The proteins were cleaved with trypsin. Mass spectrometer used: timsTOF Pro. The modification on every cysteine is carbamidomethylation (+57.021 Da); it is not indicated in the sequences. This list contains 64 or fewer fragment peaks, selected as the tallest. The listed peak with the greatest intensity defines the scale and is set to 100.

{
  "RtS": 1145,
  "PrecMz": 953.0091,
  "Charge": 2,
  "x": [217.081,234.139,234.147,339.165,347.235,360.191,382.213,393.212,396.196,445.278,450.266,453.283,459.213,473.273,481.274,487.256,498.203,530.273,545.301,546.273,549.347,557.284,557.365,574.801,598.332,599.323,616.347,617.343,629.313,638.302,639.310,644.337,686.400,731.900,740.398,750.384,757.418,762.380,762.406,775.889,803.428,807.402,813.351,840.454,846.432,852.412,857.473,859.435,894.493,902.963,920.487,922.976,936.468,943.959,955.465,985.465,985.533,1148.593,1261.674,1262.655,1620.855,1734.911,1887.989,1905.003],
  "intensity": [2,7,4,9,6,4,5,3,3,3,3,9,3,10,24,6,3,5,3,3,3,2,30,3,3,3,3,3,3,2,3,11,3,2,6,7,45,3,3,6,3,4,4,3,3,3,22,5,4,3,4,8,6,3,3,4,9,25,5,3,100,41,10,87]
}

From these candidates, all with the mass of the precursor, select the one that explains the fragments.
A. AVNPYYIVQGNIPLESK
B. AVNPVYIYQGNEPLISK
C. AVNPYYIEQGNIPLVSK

Answer: B, AVNPVYIYQGNEPLISK. How many b and y ions match? 9 for A, 17 for B and 5 for C.

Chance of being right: 99%
Fragment matches:
1620.855: y14+
1905.003: parent+
757.418: b7+
1734.911: y15+
557.365: y5+
1148.593: y10+
481.274: b5+
857.473: y8+
644.337: b6+
473.273: int PVYI
985.533: y9+
453.283: a5+
740.398: b7-NH3+
347.235: y3+
1261.674: y11+
382.213: b4+
859.435: y15-NH3++
234.147: y2+
360.191: int PVY
920.487: b8+
574.801: y10++
762.406: y13++
840.454: y8-NH3+
616.347: a6+
686.400: y6+